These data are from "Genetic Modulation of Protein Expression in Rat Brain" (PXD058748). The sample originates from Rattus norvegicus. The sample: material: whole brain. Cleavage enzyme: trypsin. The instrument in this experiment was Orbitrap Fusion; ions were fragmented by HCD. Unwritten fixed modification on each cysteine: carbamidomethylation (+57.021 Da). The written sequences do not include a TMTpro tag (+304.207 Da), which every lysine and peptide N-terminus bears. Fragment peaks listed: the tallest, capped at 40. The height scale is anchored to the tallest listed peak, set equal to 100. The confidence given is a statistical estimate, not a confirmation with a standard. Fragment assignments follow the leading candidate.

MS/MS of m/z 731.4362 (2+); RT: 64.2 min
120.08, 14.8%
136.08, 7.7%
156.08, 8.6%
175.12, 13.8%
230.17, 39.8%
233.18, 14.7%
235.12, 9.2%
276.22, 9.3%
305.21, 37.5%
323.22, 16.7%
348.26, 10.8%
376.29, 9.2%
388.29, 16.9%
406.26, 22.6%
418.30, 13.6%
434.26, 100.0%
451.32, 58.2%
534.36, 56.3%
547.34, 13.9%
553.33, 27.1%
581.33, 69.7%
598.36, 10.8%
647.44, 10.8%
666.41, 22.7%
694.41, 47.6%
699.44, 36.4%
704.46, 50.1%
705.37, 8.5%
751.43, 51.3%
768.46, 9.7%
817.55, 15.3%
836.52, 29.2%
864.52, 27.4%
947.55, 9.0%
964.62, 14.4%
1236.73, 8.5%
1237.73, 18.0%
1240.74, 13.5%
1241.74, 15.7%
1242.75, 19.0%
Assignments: 451.32: y_1; 598.36: y_2; 768.46: y_4; 434.26: b_1; 581.33: b_2; 694.41: b_3; 751.43: b_4; 864.52: b_5; 534.36: y_2-CH4SO; 647.44: y_3-CH4SO; 704.46: y_4-CH4SO; 817.55: y_5-CH4SO; 964.62: y_6-CH4SO; 947.55: b_6-CH4SO; 406.26: a_1; 553.33: a_2; 666.41: a_3; 836.52: a_5; 699.44: prec-CH4SO^2; 120.08: imm F; 305.21: tag ion
Shortlist:
1. EFIGIM[+15.9949]K (confidence 99%)
Precursor mass error: +1.4 ppm
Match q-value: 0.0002
Measured neutral mass: 1460.858 Da
Order not fixed by the main ion series: none